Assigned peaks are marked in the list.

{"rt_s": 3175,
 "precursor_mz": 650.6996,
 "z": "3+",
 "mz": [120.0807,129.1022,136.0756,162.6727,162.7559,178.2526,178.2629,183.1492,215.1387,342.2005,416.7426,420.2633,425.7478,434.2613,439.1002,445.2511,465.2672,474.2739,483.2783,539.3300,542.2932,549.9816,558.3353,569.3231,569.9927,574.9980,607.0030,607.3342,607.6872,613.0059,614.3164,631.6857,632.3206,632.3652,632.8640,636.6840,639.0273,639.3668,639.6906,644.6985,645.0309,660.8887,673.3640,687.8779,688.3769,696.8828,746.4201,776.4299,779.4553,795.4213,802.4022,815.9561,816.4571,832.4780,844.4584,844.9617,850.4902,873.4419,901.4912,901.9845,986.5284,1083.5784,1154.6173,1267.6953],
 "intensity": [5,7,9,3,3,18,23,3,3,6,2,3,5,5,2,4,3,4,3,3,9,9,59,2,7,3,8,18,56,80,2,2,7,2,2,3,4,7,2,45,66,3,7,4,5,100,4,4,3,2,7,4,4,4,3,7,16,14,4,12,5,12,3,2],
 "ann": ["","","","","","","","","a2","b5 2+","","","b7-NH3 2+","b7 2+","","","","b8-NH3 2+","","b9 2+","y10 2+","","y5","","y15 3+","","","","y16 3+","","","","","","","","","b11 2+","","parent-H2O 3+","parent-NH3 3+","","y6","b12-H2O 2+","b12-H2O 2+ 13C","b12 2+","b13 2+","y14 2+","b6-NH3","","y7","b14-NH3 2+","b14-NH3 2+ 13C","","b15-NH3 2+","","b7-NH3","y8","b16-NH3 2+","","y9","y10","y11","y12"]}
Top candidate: ELRQRLAPLAEDVRGNL
Certainty: very strong
Modified residues: none
Elemental formula: C83H144N28O26
Monoisotopic mass: 1949.0807 Da
Explained intensity: 65%
Cleavages seen: 12 of 16
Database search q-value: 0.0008
Organism: Homo sapiens

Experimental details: Species sampled: Homo sapiens. Experimental condition: material: brain tumor tissue; clinical group: medulloblastoma; extract: HLA class II immunoprecipitation (Tü39 and L243). Proteolytic digestion was not part of the sample preparation. The instrument was Orbitrap Fusion Lumos, and the fragmentation method was HCD.